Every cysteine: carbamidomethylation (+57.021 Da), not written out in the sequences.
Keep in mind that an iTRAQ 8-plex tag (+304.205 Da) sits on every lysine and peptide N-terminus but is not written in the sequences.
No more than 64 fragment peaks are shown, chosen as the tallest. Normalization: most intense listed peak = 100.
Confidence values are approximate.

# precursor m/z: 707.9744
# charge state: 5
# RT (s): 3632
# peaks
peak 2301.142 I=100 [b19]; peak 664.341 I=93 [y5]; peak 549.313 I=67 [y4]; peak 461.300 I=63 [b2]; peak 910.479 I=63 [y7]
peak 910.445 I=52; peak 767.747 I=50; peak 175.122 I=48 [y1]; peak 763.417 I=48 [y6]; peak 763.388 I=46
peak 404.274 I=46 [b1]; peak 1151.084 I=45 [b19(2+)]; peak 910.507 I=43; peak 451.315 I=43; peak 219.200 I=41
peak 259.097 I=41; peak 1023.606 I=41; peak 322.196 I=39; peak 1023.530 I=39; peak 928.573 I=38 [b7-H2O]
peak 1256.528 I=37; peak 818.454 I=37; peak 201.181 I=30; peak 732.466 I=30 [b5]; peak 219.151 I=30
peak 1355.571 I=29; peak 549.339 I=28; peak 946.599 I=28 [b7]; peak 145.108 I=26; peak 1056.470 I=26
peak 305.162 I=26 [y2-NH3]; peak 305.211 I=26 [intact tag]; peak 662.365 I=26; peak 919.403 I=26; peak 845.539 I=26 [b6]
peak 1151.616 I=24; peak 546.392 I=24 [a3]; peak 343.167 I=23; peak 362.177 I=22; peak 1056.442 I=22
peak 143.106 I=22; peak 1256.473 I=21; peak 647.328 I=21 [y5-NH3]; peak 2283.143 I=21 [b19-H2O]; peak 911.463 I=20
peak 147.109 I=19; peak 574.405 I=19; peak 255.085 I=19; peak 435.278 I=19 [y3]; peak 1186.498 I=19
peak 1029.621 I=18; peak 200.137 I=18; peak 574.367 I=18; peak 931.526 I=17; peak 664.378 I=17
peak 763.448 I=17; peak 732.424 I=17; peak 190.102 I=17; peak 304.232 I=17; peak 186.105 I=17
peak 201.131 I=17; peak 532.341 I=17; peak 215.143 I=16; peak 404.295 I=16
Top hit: VGLTGLTVAEHFRDAEGQDVLLFVDNIFR
ID confidence: strong
Theoretical neutral mass: 3534.8778 Da | Error: -11.9 ppm | Matched intensity: 41% | Bond coverage: 12 of 28 | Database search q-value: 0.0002 | Residues whose order the peaks leave open: L3-G5, V8-D19, V20-L22, I27-F28

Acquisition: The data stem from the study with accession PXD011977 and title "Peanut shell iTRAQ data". Organism: Arachis hypogaea. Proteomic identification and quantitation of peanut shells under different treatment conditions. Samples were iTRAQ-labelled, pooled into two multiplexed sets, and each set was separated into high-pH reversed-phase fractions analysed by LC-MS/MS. Proteins were proteolysed with trypsin. Instrument for these spectra: TripleTOF 5600.